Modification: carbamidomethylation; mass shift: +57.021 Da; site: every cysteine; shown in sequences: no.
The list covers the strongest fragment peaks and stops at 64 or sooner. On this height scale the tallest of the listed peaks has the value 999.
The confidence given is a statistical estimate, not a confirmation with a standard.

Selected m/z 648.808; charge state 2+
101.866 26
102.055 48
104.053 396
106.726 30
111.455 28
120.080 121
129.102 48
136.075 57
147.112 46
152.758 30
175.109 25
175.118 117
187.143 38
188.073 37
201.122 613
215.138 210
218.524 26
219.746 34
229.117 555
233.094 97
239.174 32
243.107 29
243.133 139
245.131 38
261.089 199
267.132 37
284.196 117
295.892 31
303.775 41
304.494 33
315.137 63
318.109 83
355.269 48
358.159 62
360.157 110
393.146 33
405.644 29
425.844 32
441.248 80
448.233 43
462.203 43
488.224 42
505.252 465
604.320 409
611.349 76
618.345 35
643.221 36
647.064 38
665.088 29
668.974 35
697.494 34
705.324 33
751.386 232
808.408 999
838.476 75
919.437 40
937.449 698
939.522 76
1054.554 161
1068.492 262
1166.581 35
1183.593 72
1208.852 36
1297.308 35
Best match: DLMEGFVGCIR - 99%
Modified residues: only the fixed ones | Calculated mass: 1295.6002 Da | Matched intensity: 71% | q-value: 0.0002
What each peak is:
| m/z | ion |
|---|---|
| 102.055 | immonium E |
| 104.053 | immonium M |
| 120.080 | immonium F |
| 175.118 | y1+ |
| 201.122 | a2+ |
| 229.117 | b2+ |
| 233.094 | internal ME-CO |
| 245.131 | internal LM |
| 261.089 | internal ME |
| 318.109 | internal MEG |
| 360.157 | b3+ |
| 448.233 | y3+ |
| 488.224 | y4-NH3+ |
| 505.252 | y4+ |
| 604.320 | y5+ |
| 751.386 | y6+ |
| 808.408 | y7+ |
| 919.437 | y8-H2O+ |
| 937.449 | y8+ |
| 1068.492 | y9+ |

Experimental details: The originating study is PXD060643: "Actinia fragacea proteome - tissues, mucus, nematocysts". Material from Actinia fragacea was analysed. The sample: extract: SDT buffer protein extract, trypsin digest. The proteins underwent trypsin digestion. Data were collected on Q Exactive HF.